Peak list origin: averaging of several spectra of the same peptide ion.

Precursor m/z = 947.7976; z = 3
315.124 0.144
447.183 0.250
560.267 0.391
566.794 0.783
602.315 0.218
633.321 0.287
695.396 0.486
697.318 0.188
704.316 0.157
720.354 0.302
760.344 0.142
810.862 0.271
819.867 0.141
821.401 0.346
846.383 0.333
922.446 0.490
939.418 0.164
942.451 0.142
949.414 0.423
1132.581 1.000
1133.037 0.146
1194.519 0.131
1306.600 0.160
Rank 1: LSDMIGSSSDTVLSSGTAPITTSGAATSAR [90%]
PTMs: none
Molecular formula: C115H197N33O48S
Calculated mass: 2840.3709 Da
Share of listed intensity explained: 64%
Stretches of unproven order: L1-M4, G6-S7, S8-L13, S14-T17, P19-I20, G24-R30
Peaks accounted for: 447.183 -> b4 | 560.267 -> b5 | 566.794 -> y12++ | 602.315 -> y13++ | 633.321 -> y7 | 704.316 -> b7 | 720.354 -> y8 | 821.401 -> y9 | 922.446 -> y10 | 1132.581 -> y12 | 1133.037 -> y25-NH3++ | 1306.600 -> b13

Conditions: The sample under study is from Zea mays. Fragmented using CID.